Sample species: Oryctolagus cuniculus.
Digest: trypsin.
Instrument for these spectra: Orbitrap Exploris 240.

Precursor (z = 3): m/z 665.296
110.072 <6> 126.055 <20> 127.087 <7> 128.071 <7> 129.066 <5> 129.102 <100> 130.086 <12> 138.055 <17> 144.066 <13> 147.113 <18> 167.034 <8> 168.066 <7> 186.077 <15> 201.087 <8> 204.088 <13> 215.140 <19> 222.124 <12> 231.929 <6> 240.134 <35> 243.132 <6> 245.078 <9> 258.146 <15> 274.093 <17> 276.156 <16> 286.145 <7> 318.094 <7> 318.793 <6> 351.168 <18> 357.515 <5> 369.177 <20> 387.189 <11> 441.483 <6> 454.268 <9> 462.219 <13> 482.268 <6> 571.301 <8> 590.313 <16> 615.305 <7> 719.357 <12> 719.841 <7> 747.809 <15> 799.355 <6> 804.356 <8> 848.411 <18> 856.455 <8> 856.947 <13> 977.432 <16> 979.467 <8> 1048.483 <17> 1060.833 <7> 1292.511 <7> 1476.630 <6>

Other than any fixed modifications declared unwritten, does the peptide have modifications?
No, none to report.

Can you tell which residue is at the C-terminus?
K (lysine).

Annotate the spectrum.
{"147.11": "y1 +K", "276.16": "y2 +E", "462.22": "y4 +GE", "590.31": "y5 +K", "719.36": "y6 +E", "848.41": "y7 +E", "977.43": "y8 +E", "1048.48": "y9 +A", "747.81": "y13(2+)", "804.36": "y14(2+) +I", "258.15": "b2 +EK", "387.19": "b3 +E", "129.10": "y1-18", "130.09": "y1-17", "240.13": "b2-18", "369.18": "b3-18", "482.27": "b4-18", "799.36": "b7-18", "318.09": "internal-SDD"}

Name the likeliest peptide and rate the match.
EKEISDDEAEEEKGEEK
Assignment confidence: firm, 99%